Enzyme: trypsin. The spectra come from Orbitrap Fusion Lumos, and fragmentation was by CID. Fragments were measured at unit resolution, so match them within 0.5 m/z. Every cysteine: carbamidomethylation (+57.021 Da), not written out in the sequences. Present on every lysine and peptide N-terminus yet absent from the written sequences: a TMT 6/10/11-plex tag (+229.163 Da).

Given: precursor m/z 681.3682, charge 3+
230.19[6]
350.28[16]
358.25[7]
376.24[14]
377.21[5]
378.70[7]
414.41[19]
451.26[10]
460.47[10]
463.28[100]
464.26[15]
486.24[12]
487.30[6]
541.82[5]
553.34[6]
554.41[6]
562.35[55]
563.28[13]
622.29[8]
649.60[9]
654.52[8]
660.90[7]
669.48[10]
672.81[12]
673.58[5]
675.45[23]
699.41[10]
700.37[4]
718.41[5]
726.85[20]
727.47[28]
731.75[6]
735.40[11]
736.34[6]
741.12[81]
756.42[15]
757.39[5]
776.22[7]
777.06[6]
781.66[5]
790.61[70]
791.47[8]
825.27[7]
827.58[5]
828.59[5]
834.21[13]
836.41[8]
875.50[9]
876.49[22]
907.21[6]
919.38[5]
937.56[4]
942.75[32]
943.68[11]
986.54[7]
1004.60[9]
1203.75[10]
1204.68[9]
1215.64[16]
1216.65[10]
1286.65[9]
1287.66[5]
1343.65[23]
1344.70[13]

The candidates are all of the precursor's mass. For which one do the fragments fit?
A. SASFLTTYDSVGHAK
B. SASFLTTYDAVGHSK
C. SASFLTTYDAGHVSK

Result: C, SASFLTTYDAGHVSK.

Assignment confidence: firm, 99%
Ion assignments:
y2 463.28
b12^2+ 741.12
b13^2+ 790.61
y3 562.35
prec-H2O^3+ 675.45
b11 1343.65
y6^2+ 414.41
b9 1215.64
y4^2+ 350.28
y5 756.42
y2 isotope 464.26
y1 376.24
b14^2+ 834.21
b11 isotope 1344.70
y3 isotope 563.28
b11^2+ 672.81
b5 735.40
y4 699.41
b7-H2O^2+ 460.47
b9 isotope 1216.65
b10 1286.65
y10^2+ 654.52
b6 836.41
b4 622.29
y5^2+ 378.70
y1-H2O 358.25
y8^2+ 553.34
b5 isotope 736.34
b8-H2O^2+ 541.82
y5 isotope 757.39
b10 isotope 1287.66
y6 827.58
y1 isotope 377.21
b7 937.56
y4 isotope 700.37